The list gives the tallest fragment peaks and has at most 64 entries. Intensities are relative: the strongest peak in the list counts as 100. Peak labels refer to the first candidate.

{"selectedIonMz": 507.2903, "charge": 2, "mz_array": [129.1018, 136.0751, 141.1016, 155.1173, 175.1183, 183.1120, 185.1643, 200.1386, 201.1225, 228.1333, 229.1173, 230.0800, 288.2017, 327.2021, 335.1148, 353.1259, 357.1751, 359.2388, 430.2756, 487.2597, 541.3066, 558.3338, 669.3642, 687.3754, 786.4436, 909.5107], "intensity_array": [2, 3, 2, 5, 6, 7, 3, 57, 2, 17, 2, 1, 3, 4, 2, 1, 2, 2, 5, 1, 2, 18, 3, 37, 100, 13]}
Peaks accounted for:
175.1183,y1
200.1386,a2
201.1225,VE-CO internal
228.1333,b2
229.1173,VE internal
288.2017,y2
327.2021,b3
357.1751,VEQ internal
359.2388,y3
430.2756,y4
541.3066,y5-NH3
558.3338,y5
669.3642,y6-H2O
687.3754,y6
786.4436,y7
Peptide candidates:
1. NIVEQAAIR | very strong, 99%
PTMs: none | Formula: C43H76N14O14 | Theoretical neutral mass: 1012.5665 Da | Share of listed intensity explained: 86% | Cleavages seen: 7 of 8 | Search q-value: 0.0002 | Order taken from the database: N1-I2

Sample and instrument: Biological source: Arabidopsis thaliana. Sample conditions: strain: Col-0; extract: anti-YFP co-immunoprecipitate. Digestion was done with trypsin. These spectra were measured on Q Exactive. Peaks come from MaxQuant's processed lists, in which most multiply charged fragments are given as 1+.